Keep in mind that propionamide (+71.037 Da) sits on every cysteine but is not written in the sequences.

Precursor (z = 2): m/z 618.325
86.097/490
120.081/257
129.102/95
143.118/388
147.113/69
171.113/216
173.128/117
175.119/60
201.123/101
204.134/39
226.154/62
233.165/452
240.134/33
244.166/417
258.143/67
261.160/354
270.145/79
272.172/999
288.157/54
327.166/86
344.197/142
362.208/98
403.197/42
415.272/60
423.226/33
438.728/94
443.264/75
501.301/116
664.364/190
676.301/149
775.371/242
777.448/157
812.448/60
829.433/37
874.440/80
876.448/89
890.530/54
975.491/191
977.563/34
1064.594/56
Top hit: LFTVVAW(diox)DPR, 85%
Formula: C58H86N14O16
Explained intensity: 69%
From protein: Biphenyl hydrolase like (BPHL, F1MFG7)
Location: 100-109
Order not fixed by the main ion series: L1-F2, A6-D8
Ion assignments:
86.097 imm(L/I)
120.081 imm(F)
143.118 int VA-CO
171.113 int VA
173.128 int TV-CO
175.119 y1
201.123 int TV
233.165 a2
261.160 b2
272.172 y2
344.197 b3-H2O
362.208 b3
443.264 b4-H2O
676.301 y5
775.371 y6
874.440 y7
975.491 y8

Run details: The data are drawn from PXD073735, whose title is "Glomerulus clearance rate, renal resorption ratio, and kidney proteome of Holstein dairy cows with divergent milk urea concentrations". Organism of origin: Bos taurus. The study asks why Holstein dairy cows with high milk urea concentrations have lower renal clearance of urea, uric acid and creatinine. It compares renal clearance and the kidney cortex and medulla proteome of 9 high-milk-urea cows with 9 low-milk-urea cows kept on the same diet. The digestion used trypsin. Note that the instrument was Q Exactive HF.